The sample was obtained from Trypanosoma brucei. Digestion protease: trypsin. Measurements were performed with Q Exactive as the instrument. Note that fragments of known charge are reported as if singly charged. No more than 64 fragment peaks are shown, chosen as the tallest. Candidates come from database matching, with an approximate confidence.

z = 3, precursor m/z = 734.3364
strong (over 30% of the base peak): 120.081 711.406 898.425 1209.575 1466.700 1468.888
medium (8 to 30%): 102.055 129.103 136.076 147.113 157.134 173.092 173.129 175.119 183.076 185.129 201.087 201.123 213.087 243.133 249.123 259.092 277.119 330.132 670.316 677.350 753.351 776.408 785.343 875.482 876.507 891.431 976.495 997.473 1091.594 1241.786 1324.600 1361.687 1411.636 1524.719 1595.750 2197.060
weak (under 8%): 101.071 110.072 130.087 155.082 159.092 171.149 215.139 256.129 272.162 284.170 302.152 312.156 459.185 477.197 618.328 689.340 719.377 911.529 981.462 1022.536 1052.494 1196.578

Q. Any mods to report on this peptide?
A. No, nothing to report.

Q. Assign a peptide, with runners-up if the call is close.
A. {"EAFEEALSDPDVLDEEQHK": "very high, 99%"}

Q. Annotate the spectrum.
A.
mz,ion
101.07,immonium Q
102.06,a1
110.07,immonium H
120.08,immonium F
129.10,y1-18
130.09,y1-17
147.11,y1
173.09,a2
183.08,b2-18
201.09,b2
272.16,internal ALS
284.17,y2
312.16,internal PDV
330.13,internal EEA
459.19,b4-18
477.20,b4
670.32,y5
785.34,y6
898.43,y7
1209.58,y10
1324.60,y11
1411.64,y12
1524.72,y13
1595.75,y14

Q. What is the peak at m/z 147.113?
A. Ion y1 is the peak at m/z 147.113: the last residue (K), charge 1+.

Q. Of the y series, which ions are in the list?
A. y1, y2, y5, y6, y7, y10, y11, y12, y13 and y14.

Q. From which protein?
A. 14-3-3-like protein, putative (Tb11.02.4700, Q384Y3), residues 199 to 217.

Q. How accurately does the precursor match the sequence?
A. Calculated m/z: 734.3342; error: +3.0 ppm.